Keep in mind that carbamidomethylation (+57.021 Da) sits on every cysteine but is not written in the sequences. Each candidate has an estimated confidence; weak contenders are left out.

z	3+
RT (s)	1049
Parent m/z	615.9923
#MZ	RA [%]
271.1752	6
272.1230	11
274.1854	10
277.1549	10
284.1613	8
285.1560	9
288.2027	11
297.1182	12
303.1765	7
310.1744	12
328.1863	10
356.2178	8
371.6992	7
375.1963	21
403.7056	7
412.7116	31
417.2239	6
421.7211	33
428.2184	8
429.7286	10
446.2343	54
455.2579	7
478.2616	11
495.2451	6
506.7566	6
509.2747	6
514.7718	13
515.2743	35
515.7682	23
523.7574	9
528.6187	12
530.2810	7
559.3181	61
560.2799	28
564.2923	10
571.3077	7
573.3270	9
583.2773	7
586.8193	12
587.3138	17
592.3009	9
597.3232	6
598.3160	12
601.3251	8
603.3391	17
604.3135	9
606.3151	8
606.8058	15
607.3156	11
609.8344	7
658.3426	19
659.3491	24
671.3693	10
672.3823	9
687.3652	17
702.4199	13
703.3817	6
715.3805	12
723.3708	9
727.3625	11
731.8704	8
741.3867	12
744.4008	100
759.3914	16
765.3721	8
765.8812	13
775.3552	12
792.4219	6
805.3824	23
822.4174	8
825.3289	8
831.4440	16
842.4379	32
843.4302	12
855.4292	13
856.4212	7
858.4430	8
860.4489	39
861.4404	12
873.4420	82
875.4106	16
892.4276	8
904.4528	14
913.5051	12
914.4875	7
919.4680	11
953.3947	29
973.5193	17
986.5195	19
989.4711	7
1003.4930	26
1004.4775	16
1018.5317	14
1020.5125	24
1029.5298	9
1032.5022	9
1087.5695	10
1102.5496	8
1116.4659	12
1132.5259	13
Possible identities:
#1 KAAASTQTTLEGQLAEAR, 0.99
Elemental formula: C76H132N24O29 | Theoretical neutral mass: 1844.9592 Da | Explained intensity: 40% | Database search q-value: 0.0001 | Source protein: Adventurous-gliding motility protein Z (aglZ, Q1D823) | Species: Myxococcus xanthus
Peaks accounted for:
744.4008	y7
873.4420	y8
559.3181	y5
446.2343	y4
860.4489	b9
421.7211	b9-H2O++
842.4379	b9-H2O
375.1963	y3
986.5195	y9
658.3426	b7
973.5193	b10
687.3652	y6
759.3914	b8
855.4292	y8-H2O
843.4302	b9-NH3
741.3867	b8-H2O
272.1230	int. AEA
727.3625	y7-NH3
478.2616	b10-H2O++
1087.5695	y10
428.2184	y4-H2O
856.4212	y8-NH3
271.1752	b3

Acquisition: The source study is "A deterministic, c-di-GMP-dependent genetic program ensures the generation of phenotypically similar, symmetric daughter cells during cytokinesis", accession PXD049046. Biological source: Myxococcus xanthus. The sample: material: cells; treatment: biotin 100 µM and cephalexin 35 µg/ml; time: 4 h; medium: 1% CTT liquid medium; extract: streptavidin enrichment of biotinylated proteins, on-bead tryptic digest. Proteins were subjected to digestion with trypsin. The instrument in this experiment was Orbitrap Exploris 480; ions were fragmented by HCD.